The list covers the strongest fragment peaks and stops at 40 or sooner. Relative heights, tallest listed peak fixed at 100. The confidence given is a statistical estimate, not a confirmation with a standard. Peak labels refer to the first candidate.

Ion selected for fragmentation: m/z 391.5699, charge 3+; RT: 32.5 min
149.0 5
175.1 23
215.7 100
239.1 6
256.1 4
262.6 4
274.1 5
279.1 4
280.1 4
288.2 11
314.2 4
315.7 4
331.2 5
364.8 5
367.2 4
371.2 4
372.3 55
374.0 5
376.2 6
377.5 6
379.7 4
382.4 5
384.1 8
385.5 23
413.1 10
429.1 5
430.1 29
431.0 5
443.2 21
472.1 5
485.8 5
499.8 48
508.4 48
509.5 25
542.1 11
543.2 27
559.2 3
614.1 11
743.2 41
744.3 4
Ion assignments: 175.1 y1+ +R | 559.2 y4+ +EVR | 315.7 y5++ +A | 543.2 b3+ +(+229.16)-AEL | 614.1 b4+ +A | 499.8 b7++ +EVR | 542.1 y4-NH3+ | 215.7 y3++ or b2++ | 372.3 y6++ or b5++ | 430.1 y3+ or b2+ | 743.2 b5+ or y6+ | 385.5 p-H2O+++
Shortlist:
  (+229.16)-AELAEVRR [0.99]
Elemental formula: C47[13C]4H90N15[15N]O15
Explained intensity: 62%
From protein: Tyrosine-protein phosphatase non-receptor type 23 (Ptpn23, Q6PB44)
Location: 491-498
Species: Mus musculus
Order taken from the database: A1-L3, E5-R7

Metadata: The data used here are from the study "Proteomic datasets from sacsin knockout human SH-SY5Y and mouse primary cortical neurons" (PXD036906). Source organism: Mus musculus. The digestion used trypsin. Peptides were fragmented with CID. Fragment m/z values are accurate only to about 0.5.